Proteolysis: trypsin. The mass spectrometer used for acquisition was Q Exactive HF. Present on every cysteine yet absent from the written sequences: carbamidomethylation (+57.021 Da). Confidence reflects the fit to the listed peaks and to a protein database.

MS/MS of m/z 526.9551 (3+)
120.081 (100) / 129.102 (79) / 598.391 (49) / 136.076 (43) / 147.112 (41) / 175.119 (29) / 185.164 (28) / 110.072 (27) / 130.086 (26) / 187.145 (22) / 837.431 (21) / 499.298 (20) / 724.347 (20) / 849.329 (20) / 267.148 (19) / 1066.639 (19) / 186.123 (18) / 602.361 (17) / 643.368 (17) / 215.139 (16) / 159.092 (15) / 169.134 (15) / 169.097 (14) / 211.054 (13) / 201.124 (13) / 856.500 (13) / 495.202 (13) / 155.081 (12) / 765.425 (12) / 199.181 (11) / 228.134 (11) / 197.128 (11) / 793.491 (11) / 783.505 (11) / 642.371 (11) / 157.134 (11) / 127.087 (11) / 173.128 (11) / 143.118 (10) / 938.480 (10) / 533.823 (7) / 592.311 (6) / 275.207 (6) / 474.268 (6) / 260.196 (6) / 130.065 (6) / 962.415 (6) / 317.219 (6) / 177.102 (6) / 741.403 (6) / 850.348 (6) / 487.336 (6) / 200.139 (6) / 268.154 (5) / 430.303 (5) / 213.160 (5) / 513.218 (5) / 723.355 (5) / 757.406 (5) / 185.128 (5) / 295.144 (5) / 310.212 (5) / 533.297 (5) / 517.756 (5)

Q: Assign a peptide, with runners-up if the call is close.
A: PGPCTPWGKPALGLK - 99%

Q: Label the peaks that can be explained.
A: 127.087 is a2+, 129.102 is y1-H2O+, 130.086 is y1-NH3+, 147.112 is y1+, 155.081 is b2+, 159.092 is imm(W), 260.196 is y2+, 317.219 is y3+, 430.303 is y4+, 495.202 is b5-H2O+, 513.218 is b5+, 533.823 is y10++, 598.391 is y6+, 741.403 is y14++, 783.505 is y8+, 1066.639 is y10+